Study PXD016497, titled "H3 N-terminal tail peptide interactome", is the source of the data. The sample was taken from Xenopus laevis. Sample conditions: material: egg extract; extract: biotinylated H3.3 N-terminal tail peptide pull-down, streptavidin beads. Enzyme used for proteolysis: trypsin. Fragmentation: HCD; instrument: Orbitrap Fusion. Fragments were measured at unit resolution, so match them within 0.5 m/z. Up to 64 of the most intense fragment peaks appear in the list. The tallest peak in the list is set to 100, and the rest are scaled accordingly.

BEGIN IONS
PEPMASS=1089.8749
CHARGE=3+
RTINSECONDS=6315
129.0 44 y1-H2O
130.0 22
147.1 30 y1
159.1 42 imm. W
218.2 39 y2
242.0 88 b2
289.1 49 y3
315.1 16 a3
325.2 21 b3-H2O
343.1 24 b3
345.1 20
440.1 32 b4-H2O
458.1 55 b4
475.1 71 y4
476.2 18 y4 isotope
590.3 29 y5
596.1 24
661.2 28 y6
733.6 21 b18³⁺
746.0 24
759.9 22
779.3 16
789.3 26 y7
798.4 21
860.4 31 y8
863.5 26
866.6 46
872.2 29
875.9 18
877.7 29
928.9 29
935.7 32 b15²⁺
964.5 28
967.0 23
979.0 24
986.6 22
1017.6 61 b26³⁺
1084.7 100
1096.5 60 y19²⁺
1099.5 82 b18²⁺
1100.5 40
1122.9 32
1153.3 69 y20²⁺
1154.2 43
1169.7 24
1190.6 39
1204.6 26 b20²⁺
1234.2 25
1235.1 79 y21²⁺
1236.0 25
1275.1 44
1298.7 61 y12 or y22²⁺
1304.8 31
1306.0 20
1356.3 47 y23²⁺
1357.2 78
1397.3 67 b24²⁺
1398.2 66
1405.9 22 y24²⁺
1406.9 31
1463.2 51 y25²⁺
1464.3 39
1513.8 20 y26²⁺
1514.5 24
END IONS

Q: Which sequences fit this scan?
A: (ac)-AQTDVDKYLYVDRNFVNNPLAQADWAAK - 0.99

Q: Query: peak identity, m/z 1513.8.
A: The ion y26²⁺ gives the peak at m/z 1513.8; it corresponds to the last 26 residues (TDVDKYLYVDRNFVNNPLAQADWAAK), charge 2+.

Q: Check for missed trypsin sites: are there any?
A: 2 skipped, after K7 and R13.